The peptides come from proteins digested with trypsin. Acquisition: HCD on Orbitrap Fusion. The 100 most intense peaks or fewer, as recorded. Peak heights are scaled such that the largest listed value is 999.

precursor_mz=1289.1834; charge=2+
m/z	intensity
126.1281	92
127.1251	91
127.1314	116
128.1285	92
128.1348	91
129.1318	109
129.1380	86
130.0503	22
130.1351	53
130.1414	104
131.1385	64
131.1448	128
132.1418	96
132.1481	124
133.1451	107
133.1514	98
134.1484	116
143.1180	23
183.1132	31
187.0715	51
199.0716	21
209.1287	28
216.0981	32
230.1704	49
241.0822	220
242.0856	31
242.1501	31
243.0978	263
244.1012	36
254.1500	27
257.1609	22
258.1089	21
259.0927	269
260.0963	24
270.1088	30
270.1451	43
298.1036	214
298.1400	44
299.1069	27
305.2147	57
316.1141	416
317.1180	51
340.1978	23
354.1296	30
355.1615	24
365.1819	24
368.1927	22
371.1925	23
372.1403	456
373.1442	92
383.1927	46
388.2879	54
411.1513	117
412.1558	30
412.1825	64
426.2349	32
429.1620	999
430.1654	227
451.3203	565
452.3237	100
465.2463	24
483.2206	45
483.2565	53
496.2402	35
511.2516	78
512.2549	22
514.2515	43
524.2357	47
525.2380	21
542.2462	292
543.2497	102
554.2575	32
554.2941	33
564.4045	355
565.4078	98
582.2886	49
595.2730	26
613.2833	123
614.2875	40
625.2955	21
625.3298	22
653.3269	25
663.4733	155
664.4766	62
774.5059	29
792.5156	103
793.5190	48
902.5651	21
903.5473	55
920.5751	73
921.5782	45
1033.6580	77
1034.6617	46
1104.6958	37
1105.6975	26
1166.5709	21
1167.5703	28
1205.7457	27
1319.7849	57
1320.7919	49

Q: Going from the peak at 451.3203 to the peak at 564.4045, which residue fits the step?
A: Observed 113.0842, residue mass 113.0841, matched to leucine or isoleucine (L/I).

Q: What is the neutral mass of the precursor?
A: It is 2576.352 Da, since (m/z − 1.00728) × 2 gives that value.

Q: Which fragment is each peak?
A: 451.32 -> y1 +K[TMTpro] | 564.40 -> y2 +L | 663.47 -> y3 +V | 792.52 -> y4 +E | 920.58 -> y5 +Q | 1033.66 -> y6 +L | 1104.70 -> y7 +A | 1205.75 -> y8 +T | 1319.78 -> y9 +N | 243.10 -> b2 +[Acetyl]-AE | 372.14 -> b3 +E | 429.16 -> b4 +G | 542.25 -> b5 +I | 613.28 -> b6 +A | 774.51 -> y4-18 | 902.57 -> y5-18 | 903.55 -> y5-17 | 354.13 -> b3-18 | 411.15 -> b4-18 | 524.24 -> b5-18 | 595.27 -> b6-18 | 514.25 -> a5 | 187.07 -> int EG | 216.10 -> int NT | 241.08 -> int EE-18 | 242.15 -> int LQ | 258.11 -> int QE | 259.09 -> int EE | 298.10 -> int EEG-18 | 316.11 -> int EEG | 371.19 -> int LQE | 305.21 -> tag ion | 126.13 -> tag reporter | 127.13 -> tag reporter | 127.13 -> tag reporter | 128.13 -> tag reporter | 128.13 -> tag reporter | 129.13 -> tag reporter | 129.14 -> tag reporter | 130.14 -> tag reporter | 130.14 -> tag reporter | 131.14 -> tag reporter | 131.14 -> tag reporter | 132.14 -> tag reporter | 132.15 -> tag reporter | 133.15 -> tag reporter | 133.15 -> tag reporter | 134.15 -> tag reporter | 242.09 -> int EE-18 13C | 244.10 -> b2 13C | 260.10 -> int EE 13C | 299.11 -> int EEG-18 13C | 317.12 -> int EEG 13C | 373.14 -> b3 13C | 412.16 -> b4-18 13C | 430.17 -> b4 13C | 452.32 -> y1 13C | 525.24 -> b5-18 13C | 543.25 -> b5 13C | 565.41 -> y2 13C | 614.29 -> b6 13C | 664.48 -> y3 13C | 793.52 -> y4 13C | 921.58 -> y5 13C | 1034.66 -> y6 13C | 1105.70 -> y7 13C | 1320.79 -> y9 13C

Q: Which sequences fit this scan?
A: [Acetyl]-AEEGIAAGGVM[Oxidation]DVNTALQEVLK[TMTpro], 0.90

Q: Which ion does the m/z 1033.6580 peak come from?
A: That's y6 at m/z 1033.6580, in other words the last 6 residues (LQEVLK), charge 1+.

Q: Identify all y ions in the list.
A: y1, y2, y3, y4, y5, y6, y7, y8 and y9.